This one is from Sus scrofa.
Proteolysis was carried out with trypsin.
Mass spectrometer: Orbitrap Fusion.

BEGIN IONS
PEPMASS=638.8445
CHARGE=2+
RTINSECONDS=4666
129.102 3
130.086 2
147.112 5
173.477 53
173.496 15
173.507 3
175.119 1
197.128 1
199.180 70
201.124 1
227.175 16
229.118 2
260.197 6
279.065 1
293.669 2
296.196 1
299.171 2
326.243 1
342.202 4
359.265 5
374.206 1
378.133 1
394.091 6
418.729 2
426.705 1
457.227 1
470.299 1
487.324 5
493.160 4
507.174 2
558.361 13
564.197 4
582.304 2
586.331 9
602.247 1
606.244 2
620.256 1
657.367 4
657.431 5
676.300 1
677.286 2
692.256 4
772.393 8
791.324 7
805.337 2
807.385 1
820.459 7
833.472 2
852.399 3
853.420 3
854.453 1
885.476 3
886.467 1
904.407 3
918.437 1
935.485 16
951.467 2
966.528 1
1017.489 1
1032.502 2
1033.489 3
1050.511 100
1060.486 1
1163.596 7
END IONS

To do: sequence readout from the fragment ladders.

In neutral form, the 2+ precursor at m/z 638.8445 has a mass of 1275.674 Da.

Reading from the C-terminal end, the y series starts at water plus a proton (19.018):
y1 147.112: +128.094 = K
y2 260.197: +113.085 = L/I
y3 359.265: +99.068 = V
y4 487.324: +128.059 = Q
y5 558.361: +71.037 = A
y6 657.431: +99.070 = V
y7 820.459: +163.028 = M(+31.99)
y8 935.485: +115.026 = D
y9 1050.511: +115.026 = D
y10 1163.596: +113.085 = L/I
MH+ exceeds the last y ion by 113.09, corresponding to L/I

b series, N-terminal end first, starting from the mass of a proton (1.007):
b2 227.175: +226.168 = possibly L/I + L/I
b3 342.202: +115.027 = D
b4 457.227: +115.025 = D
b5 620.256: +163.029 = M(+31.99)
b(n) 1017.489: +397.233 = residues not identified by this step
Last b ion to MH+ minus water: 241.18 = a gap that may be K + L/I (this step gives no order)

Sequence matched: LIDDM[+31.9898]VAQVLK (theoretical mass 1275.674 Da). The steps do not tell L from I, so the letters chosen there are not shown by the ladders.

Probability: 0.90
Peaks accounted for: 147.112 is y1; 260.197 is y2; 359.265 is y3; 487.324 is y4; 558.361 is y5; 657.431 is y6; 820.459 is y7; 935.485 is y8; 1050.511 is y9; 1163.596 is y10; 582.304 is y10^2; 227.175 is b2; 342.202 is b3; 457.227 is b4; 620.256 is b5; 1017.489 is b9; 129.102 is y1-H2O; 130.086 is y1-NH3; 470.299 is y4-NH3; 1032.502 is y9-H2O; 1033.489 is y9-NH3; 602.247 is b5-H2O; 199.180 is a2; 201.124 is internal ID-CO; 229.118 is internal ID; 279.065 is internal DM[+31.9898]; 299.171 is internal VAQ; 378.133 is internal DM[+31.9898]V; 394.091 is internal DDM[+31.9898]; 493.160 is internal DDM[+31.9898]V; 507.174 is internal IDDM[+31.9898]